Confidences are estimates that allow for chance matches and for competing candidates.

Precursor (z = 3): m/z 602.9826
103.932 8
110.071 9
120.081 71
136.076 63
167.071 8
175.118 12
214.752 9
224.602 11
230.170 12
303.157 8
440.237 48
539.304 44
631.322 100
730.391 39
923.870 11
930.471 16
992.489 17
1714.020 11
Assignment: [TMT6plex]-ASGGEVFDYLVAHGR (firm)
PTMs: a TMT 6/10/11-plex tag on the N-terminus
Theoretical neutral mass: 1805.9263 Da
Precursor mass error: -0.2 ppm
Explained intensity: 87%
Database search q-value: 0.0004
Measured neutral mass: 1805.926 Da
Termini: one end was not made by the enzyme
Identified fragments: y1 (175.118); y4 (440.237); y5 (539.304); y8 (930.471); b5 (631.322); b6 (730.391); b8 (992.489); imm. H (110.071); imm. F (120.081); imm. Y (136.076); tag ion (230.170)

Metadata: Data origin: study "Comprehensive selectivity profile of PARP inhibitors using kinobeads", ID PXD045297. Sampled organism(s): Homo sapiens. Lysate mix (HEK293, K-562, placenta, HepG2) incubated with kinobeads and inhibitor dose series (30 uM start, 5-fold dilution); TMT labelled, no offline fractionation, Orbitrap LC-MS/MS. The sample: material: lysate mix of HEK293, K-562, HepG2 cells and placenta; method: kinobeads pull-down, TMT labelled. The protease used was trypsin.